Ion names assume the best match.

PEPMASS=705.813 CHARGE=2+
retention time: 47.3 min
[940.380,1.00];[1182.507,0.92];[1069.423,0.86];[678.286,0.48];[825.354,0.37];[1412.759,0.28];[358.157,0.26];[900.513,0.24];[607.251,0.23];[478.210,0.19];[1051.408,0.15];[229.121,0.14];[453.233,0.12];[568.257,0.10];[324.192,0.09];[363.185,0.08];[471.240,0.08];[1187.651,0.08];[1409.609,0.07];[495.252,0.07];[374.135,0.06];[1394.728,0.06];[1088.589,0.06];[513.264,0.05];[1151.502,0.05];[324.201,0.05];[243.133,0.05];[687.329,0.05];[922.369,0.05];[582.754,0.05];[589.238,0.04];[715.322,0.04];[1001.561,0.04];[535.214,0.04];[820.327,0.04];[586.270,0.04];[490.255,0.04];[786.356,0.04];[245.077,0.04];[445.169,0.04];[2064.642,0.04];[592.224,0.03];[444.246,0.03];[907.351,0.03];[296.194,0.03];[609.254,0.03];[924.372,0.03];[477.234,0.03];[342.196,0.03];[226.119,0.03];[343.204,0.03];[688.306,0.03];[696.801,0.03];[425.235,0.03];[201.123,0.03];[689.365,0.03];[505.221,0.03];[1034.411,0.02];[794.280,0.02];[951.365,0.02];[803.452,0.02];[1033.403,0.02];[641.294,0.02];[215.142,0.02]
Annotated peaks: a2+ = 201.123; int(LE) = 243.133; b3-H2O+ = 324.192; b3+ = 342.196; int(LED) = 358.157; y3+ = 363.185; b4-H2O+ = 453.233; b4+ = 471.240; y4+ = 478.210; int(LEDF) = 505.221; y9++ = 535.214; b5-H2O+ = 568.257; y10-H2O++ = 582.754; b5+ = 586.270; y5-H2O+ = 589.238; y5+ = 607.251; y11++ = 641.294; y6+ = 678.286; prec-H2O++ = 696.801; b6-H2O+ = 715.322; b7-H2O+ = 786.356; y7+ = 825.354; y8-H2O+ = 922.369; y8+ = 940.380; y9-H2O+ = 1051.408; y9+ = 1069.423; y10+ = 1182.507
First choice: EVLEDFAEDSEK
Estimated confidence: firm
Modifications: none
Formula: C60H91N13O26
Explained intensity: 73%
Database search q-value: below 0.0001
Protein match: Dynamin-like GTPase OPA1, mitochondrial (OPA1, A0A3Q1LJL3)
Protein's organism: Bos taurus
Residues the ladder does not order: S10-K12

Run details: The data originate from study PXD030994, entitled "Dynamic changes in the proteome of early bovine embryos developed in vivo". The sample was taken from Bos taurus. Experimental condition: strain: Holstein (donor dams); material: pooled embryos; setting: developed in vivo; time: 8-12 cell stage. Enzyme: trypsin. Spectra from timsTOF Pro.